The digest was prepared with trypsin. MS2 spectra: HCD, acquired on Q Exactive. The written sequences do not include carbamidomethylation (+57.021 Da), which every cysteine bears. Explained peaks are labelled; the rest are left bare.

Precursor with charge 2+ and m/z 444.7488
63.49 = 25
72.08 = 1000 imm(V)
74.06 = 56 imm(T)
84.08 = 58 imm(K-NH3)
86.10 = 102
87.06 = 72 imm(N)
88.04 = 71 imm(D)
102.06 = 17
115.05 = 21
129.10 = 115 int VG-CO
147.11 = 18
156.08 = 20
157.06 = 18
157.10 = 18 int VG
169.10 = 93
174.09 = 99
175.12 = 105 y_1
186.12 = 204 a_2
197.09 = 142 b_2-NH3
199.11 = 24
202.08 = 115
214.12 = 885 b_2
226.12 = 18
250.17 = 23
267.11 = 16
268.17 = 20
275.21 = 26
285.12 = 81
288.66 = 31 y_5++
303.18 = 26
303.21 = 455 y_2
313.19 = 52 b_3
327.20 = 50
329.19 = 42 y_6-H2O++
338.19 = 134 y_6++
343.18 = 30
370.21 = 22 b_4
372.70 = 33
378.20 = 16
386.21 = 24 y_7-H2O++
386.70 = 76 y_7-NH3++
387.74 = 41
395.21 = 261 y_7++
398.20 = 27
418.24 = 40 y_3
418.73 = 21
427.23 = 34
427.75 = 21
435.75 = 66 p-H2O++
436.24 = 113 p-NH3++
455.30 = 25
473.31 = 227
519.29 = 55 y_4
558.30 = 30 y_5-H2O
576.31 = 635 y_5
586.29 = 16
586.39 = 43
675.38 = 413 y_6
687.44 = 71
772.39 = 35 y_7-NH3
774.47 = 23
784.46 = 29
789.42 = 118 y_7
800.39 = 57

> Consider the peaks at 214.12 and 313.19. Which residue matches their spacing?
Taking the difference yields 99.07, in agreement with valine (V), residue mass 99.07.

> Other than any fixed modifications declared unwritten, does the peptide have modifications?
Modifications to report: none.

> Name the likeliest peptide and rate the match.
#1 VNVGTDKR (prob. 0.99)

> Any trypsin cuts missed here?
1 altogether: after K7.